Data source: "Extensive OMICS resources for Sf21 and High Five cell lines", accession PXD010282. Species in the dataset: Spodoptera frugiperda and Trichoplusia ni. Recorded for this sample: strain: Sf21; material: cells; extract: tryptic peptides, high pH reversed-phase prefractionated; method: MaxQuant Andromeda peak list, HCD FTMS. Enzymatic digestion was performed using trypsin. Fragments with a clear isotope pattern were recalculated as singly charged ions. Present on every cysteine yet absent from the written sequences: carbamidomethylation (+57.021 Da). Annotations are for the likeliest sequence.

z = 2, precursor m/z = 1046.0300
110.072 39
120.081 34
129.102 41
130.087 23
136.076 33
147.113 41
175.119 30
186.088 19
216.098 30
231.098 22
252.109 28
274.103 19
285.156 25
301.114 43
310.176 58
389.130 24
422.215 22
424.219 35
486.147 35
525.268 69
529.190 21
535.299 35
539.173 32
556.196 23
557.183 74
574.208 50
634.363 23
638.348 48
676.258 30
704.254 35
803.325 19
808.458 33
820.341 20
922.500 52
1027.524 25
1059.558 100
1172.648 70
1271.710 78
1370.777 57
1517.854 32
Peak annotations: 147.113 (y1), 310.176 (y2), 424.219 (y3), 525.268 (y4), 638.348 (y5), 808.458 (y7), 922.500 (y8), 1059.558 (y9), 1172.648 (y10), 1271.710 (y11), 1370.777 (y12), 1517.854 (y13), 274.103 (b3), 389.130 (b4), 574.208 (b6), 820.341 (b8), 129.102 (y1-18), 130.087 (y1-17), 486.147 (b5-17), 556.196 (b6-18), 557.183 (b6-17), 704.254 (b7-17), 803.325 (b8-17), 186.088 (int NA), 216.098 (int TN), 252.109 (int HN), 285.156 (int NGI), 301.114 (int DNA), 422.215 (int IHNG), 110.072 (imm(H)), 120.081 (imm(F)), 136.076 (imm(Y))
Rank 1: SGEDNAFVVIHNGIITNYK - 0.99
Calculated monoisotopic mass: 2090.0433 Da | Precursor mass error: +1.0 ppm | Explained intensity: 86% | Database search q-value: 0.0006 | Residues the ladder does not order: S1-E3, N5-A6, G13-I14